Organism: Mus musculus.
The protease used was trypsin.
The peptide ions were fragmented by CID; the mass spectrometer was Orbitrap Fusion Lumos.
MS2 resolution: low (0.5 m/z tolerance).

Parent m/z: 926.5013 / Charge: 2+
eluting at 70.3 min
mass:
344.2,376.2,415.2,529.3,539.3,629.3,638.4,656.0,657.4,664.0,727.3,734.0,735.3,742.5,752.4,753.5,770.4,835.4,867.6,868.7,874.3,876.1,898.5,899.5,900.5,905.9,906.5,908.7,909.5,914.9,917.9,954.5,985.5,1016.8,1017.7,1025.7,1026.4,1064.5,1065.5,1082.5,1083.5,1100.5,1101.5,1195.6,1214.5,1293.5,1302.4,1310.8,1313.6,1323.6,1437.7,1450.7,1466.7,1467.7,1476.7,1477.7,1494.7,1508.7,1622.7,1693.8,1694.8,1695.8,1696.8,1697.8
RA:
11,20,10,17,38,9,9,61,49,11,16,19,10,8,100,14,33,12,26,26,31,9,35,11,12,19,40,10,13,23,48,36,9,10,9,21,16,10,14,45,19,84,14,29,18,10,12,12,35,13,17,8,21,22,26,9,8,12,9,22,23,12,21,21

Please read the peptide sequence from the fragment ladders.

Precursor m/z = 926.5013, charge = 2+, neutral mass = 1850.988 Da.

y ladder, read from the C-terminal end, beginning with water plus a proton (19.018):
y1 376.2: +357.2 = K(+229.16)
y2 539.3: +163.1 = Y
y3 638.4: +99.1 = V
y4 752.4: +114.0 = N
y5 867.6: +115.2 = D
y6 954.5: +86.9 = S
y7 1082.5: +128.0 = Q
y8 1195.6: +113.1 = L/I
y9 1323.6: +128.0 = Q
y10 1437.7: +114.1 = N
y11 1508.7: +71.0 = A
Delta (MH+ - last y): 343.3 = N with the terminal +229.16

b series, reading in from the N-terminus, initial value a proton (1.007):
b1 344.2: +343.2 = N with the terminal +229.16
b2 415.2: +71.0 = A
b3 529.3: +114.1 = N
b4 657.4: +128.1 = Q
b5 770.4: +113.0 = L/I
b6 898.5: +128.1 = Q
b7 985.5: +87.0 = S
b8 1100.5: +115.0 = D
b9 1214.5: +114.0 = N
b10 1313.6: +99.1 = V
b11 1476.7: +163.1 = Y
Subtract the last b ion from the whole peptide (MH+, less water): 357.3 = K(+229.16)

Peptide match [+229.1629]-NANQIQSDNVYK[+229.1629]; calc. mass 1850.989 Da. The masses do not tell L from I, so that choice is not read from the ladders.

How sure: 99%
Peak labels: 376.2 -> y1; 539.3 -> y2; 638.4 -> y3; 752.4 -> y4; 867.6 -> y5; 954.5 -> y6; 1082.5 -> y7; 1195.6 -> y8; 1323.6 -> y9; 1437.7 -> y10; 1508.7 -> y11; 344.2 -> b1; 415.2 -> b2; 529.3 -> b3; 657.4 -> b4; 770.4 -> b5; 898.5 -> b6; 985.5 -> b7; 1100.5 -> b8; 1214.5 -> b9; 1313.6 -> b10; 1476.7 -> b11; 735.3 -> y4-NH3; 1065.5 -> y7-NH3; 629.3 -> a4; 742.5 -> a5; 917.9 -> precursor-H2O++; 899.5 -> b6 13C; 1101.5 -> b8 13C; 1477.7 -> b11 13C